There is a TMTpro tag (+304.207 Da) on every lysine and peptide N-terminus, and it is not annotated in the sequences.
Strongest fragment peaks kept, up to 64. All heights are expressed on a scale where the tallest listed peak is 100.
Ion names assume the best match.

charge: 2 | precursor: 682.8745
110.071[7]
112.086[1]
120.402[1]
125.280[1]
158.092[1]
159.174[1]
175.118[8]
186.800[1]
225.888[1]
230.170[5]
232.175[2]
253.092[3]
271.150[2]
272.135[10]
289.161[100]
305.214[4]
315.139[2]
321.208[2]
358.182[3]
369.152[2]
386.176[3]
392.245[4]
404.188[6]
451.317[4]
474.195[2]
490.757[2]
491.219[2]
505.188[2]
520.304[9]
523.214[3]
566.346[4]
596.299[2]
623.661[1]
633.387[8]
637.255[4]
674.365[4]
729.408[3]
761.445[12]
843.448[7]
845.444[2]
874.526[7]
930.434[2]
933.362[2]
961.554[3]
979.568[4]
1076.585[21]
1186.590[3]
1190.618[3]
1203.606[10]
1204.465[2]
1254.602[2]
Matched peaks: 175.118 (y(1) +R); 289.161 (y(2) +N); 404.188 (y(3) +N(+0.98)); 491.219 (y(4) +S); 845.444 (y(7) +LQI); 392.245 (b(1) +S); 520.304 (b(2) +Q); 633.387 (b(3) +L); 761.445 (b(4) +Q); 874.526 (b(5) +I); 961.554 (b(6) +S); 1076.585 (b(7) +N(+0.98)); 1190.618 (b(8) +N); 158.092 (y(1)-NH3); 271.150 (y(2)-H2O); 272.135 (y(2)-NH3); 386.176 (y(3)-H2O); 474.195 (y(4)-NH3); 674.365 (precursor-NH3 2+); 112.086 (imm. R-NH3); 305.214 (cleaved tag)
Match: SQLQISN(+0.98)NR
ID confidence: secure
Could also be: n/a
PTMs: deamidation on N7 | Calculated mass: 1363.7380 Da | Intensity explained: 71% | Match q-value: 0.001 | Source protein: Desmoplakin (Dsp, E9Q557) | Taxon: Mus musculus | Residues the ladder does not order: none

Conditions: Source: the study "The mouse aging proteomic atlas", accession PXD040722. Derived from Mus musculus. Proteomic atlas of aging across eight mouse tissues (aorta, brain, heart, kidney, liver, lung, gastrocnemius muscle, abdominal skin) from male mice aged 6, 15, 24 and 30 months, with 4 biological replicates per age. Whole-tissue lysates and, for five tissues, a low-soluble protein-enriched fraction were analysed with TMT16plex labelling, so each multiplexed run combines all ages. Tissue pulverised in liquid nitrogen; whole-tissue lysate in Laemmli buffer or low-soluble fraction after SDS/water washes; S-Trap trypsin digestion, TMT16plex labelling, high-pH RP fractionation; nano-LC C18 on Orbitrap Fusion Lumos, positive DDA. The sample: strain: C57BL/6J; genotype: wild type; mixed in run: ages 6, 15, 24 and 30 months. Proteins were digested with trypsin. Acquisition was done on Orbitrap Fusion Lumos.